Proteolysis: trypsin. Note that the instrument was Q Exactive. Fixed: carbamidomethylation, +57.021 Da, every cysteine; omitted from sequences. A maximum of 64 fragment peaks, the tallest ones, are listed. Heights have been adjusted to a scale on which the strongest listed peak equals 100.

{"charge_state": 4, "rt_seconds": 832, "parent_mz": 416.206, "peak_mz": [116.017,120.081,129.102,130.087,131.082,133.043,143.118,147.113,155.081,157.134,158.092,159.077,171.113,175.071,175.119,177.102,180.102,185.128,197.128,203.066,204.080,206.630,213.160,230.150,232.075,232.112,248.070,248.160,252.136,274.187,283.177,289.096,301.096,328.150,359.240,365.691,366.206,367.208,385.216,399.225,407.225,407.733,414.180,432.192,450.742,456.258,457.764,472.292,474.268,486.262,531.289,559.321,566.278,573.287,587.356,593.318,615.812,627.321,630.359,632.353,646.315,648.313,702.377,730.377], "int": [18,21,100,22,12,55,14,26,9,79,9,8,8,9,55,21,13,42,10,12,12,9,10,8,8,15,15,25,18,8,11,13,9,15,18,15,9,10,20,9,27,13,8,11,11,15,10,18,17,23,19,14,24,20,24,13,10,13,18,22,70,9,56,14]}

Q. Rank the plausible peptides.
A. IASCVCAGLHHAHTK, probability 0.99

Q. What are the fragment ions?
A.
129.102: y1-H2O
130.087: y1-NH3
133.043: Imm-C(cam)
147.113: y1
157.134: a2
185.128: b2
230.150: y2-H2O
248.160: y2
289.096: int CAG
365.691: y6^2
367.208: y3-H2O
385.216: y3
414.180: b4-H2O
432.192: b4
450.742: y8^2
456.258: y4
486.262: y9^2
566.278: y10^2
593.318: y5
615.812: y11^2
730.377: y6

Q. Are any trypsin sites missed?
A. No, none.

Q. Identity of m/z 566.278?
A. m/z 566.278 is labelled y10^2, which refers to the last 10 residues (CAGLHHAHTK), charge 2+.

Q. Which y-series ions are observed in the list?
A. y1, y2, y3, y4, y5, y6, y8, y9, y10 and y11.